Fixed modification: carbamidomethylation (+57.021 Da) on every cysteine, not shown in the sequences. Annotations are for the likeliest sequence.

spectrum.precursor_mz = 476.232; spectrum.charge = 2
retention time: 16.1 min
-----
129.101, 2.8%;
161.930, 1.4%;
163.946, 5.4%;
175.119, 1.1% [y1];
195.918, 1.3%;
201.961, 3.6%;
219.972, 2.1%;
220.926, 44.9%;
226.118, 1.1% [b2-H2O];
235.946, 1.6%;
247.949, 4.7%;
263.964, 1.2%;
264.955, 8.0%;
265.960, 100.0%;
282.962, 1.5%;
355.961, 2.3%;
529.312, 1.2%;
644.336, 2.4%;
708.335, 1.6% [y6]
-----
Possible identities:
1. KDDPSSFR: about even, 60%
2. another sequence or form: about even, 40%

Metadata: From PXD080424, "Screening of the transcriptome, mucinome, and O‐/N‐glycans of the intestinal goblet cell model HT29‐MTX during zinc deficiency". Sampled organism(s): Homo sapiens. Protease: trypsin. Instrument used: Orbitrap Eclipse. Fragmentation used: HCD.